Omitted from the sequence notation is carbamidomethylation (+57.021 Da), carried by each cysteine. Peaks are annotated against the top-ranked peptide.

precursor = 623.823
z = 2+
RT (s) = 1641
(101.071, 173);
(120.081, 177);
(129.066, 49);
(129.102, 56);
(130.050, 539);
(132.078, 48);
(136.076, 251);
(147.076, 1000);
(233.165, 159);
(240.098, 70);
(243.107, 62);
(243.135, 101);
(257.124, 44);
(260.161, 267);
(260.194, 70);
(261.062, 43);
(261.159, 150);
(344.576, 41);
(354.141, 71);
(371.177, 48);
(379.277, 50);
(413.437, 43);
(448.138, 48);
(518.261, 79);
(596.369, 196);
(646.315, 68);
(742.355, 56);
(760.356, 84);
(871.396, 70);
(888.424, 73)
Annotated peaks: 147.076 (y1), 130.050 (y1-NH3), 260.161 (y2), 120.081 (F immonium), 101.071 (Q immonium), 233.165 (a2), 261.159 (b2), 243.135 (y2-NH3), 760.356 (b6), 518.261 (b4), 888.424 (b7), 871.396 (b7-NH3), 646.315 (b5), 243.107 (internal QN), 742.355 (b6-H2O), 129.066 (y1-H2O), 257.124 (internal QQ)
Assignment: FLEQQNQVLQ 99%
PTMs: none
Formula: C55H87N15O18
Explained intensity: 75%
Cleavages seen: 7 of 9
Peptide ends: one end was not made by the enzyme

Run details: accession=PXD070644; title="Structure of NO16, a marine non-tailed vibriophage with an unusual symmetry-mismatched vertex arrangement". Organisms in this study: Vibrio anguillarum and Elsinorevirus NO16. Sample conditions: material: SDS-PAGE gel band (60 kDa) of purified phage preparation; extract: in-gel trypsin digestion. Protein digestion was performed with trypsin. The mass spectrometer used was Orbitrap Exploris 240, with HCD as the fragmentation method.